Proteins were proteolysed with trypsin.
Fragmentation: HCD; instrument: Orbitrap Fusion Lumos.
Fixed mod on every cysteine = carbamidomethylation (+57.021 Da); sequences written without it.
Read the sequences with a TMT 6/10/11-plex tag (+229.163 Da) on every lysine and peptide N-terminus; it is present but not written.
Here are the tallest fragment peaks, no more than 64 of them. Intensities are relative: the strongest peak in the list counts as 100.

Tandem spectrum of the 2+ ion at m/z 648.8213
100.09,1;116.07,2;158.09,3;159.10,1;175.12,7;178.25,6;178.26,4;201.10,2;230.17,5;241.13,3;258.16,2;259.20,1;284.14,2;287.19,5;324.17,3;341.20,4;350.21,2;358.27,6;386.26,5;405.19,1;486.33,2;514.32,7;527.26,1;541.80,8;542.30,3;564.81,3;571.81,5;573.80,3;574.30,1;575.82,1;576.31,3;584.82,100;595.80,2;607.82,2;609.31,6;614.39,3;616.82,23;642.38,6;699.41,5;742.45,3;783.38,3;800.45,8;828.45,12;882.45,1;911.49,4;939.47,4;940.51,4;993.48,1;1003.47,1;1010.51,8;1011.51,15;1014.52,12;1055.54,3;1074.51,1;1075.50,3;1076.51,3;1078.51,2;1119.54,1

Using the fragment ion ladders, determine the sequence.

The 2+ precursor ion, m/z 648.8213, has neutral mass 1295.628 Da.

b series | from N-terminus | start H+ (1.007):
b1 287.19: +286.18 = G with the terminal +229.16
b2 386.26: +99.07 = V
b3 514.32: +128.06 = Q
b4 642.38: +128.06 = Q
b5 699.41: +57.03 = G
b6 828.45: +129.04 = E
Difference between MH+ less water and the last b ion: 450.17 = an unresolved gap

These singly charged ions give only part of the sequence: GVQQGE<450.17>.

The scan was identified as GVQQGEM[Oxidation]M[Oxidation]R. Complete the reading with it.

450.17 Da is M[Oxidation]M[Oxidation]R, whose residues add up to 450.172.
Total: 1295.616 Da calculated, 1295.628 Da from the precursor.

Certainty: very strong, 99%
Annotation:
158.09 → y(1)-NH3
175.12 → y(1)
230.17 → cleaved tag
258.16 → y(2)-CH4SO
259.20 → a(1)
287.19 → b(1)
358.27 → a(2)
386.26 → b(2)
405.19 → y(3)-CH4SO
486.33 → a(3)
514.32 → b(3)
614.39 → a(4)
616.82 → precursor-CH4SO²⁺
642.38 → b(4)
699.41 → b(5)
800.45 → a(6)
828.45 → b(6)
911.49 → b(7)-CH4SO